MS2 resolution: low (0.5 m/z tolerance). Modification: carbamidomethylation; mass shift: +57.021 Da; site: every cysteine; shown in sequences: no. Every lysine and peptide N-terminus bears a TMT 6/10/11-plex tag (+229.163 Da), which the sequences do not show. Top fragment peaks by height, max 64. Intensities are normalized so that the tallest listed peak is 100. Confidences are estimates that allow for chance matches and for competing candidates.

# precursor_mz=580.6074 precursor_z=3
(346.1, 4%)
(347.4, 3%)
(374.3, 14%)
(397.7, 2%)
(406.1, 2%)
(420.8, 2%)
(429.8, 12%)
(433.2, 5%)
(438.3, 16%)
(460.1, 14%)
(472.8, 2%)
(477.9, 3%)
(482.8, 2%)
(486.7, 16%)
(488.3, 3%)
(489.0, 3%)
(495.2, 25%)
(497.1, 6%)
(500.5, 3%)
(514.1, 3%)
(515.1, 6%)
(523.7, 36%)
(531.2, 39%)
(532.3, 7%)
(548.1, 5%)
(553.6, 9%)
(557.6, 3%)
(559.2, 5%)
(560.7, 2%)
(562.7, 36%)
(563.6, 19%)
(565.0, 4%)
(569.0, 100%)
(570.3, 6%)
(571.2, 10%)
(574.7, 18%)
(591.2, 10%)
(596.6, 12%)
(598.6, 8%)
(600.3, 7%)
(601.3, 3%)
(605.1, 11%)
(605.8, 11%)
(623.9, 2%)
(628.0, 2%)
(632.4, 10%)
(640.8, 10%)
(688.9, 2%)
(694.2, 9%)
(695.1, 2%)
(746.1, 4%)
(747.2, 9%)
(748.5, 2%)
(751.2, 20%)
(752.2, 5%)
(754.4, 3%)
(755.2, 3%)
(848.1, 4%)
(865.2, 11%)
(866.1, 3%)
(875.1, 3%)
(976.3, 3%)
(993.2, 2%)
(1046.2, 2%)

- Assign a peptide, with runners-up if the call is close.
  - AANNM[+15.9949]QNGYANNGR (0.99)

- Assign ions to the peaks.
  - 346.1: y3 +NGR
- 460.1: y4 +N
- 531.2: y5 +A
- 694.2: y6 +Y
- 751.2: y7 +G
- 865.2: y8 +N
- 433.2: y8²⁺
- 497.1: y9²⁺ +Q
- 600.3: b4
- 747.2: b5 +M[+15.9949]
- 438.3: b6²⁺ +Q
- 495.2: b7²⁺ +N
- 523.7: b8²⁺ +G
- 605.1: b9²⁺ +Y
- 640.8: b10²⁺ +A
- 574.7: p-H2O³⁺
- 532.3: y5+i
- 601.3: b4+i
- 695.1: y6+i
- 752.2: y7+i
- 866.1: y8+i

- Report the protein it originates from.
  Uncharacterized protein YGL082W (YGL082W, P53155), residues 327 to 340.